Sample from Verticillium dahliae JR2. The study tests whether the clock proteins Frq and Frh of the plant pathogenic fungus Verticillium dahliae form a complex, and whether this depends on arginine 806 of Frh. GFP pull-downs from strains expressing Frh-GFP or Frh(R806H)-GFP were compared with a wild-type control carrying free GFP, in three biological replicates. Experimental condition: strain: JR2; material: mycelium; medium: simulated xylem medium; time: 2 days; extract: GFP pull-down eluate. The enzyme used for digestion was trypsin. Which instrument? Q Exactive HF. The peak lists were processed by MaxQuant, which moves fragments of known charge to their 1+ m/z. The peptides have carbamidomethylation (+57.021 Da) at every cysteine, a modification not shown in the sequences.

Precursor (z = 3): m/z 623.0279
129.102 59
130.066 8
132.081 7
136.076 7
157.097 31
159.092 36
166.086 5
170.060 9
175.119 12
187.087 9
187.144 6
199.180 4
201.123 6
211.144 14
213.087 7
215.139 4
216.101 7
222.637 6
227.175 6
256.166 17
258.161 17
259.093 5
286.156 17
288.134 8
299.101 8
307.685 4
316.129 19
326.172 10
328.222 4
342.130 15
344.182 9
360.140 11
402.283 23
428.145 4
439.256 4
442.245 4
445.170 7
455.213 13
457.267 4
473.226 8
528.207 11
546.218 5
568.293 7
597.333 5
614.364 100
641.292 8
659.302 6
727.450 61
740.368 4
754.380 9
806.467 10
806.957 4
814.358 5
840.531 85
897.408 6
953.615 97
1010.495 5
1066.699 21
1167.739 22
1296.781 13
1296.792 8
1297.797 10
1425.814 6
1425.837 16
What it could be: {"GVVWEETIILLPDKVR": "99%"}
Modified residues: none | Chemical formula: C87H143N21O24 | Monoisotopic mass: 1866.0615 Da | Precursor mass error: +0.2 ppm | Intensity explained: 82% | Residues whose order the peaks leave open: G1-V2, P12-D13, K14-V15
Peak labels:
129.10: a2
157.10: b2
159.09: imm. W
175.12: y1
187.14: TI-CO internal
199.18: II-CO internal
211.14: LP internal
213.09: PD internal
215.14: TI internal
227.18: II internal
256.17: b3
258.16: VW-CO internal
259.09: EE internal
286.16: VW internal
288.13: WE-CO internal
307.69: y5 2+
316.13: WE internal
326.17: LPD internal
328.22: TII internal
342.13: EET-H2O internal
344.18: ETI internal
360.14: EET internal
402.28: y3
439.26: LLPD internal
442.25: b4
445.17: WEE internal
457.27: ETII internal
473.23: EETI internal
546.22: WEET internal
597.33: y5-NH3
614.36: y5
727.45: y6
806.47: y13 2+
840.53: y7
953.62: y8
1066.70: y9
1167.74: y10
1296.79: y11
1297.80: y11 iso1
1425.84: y12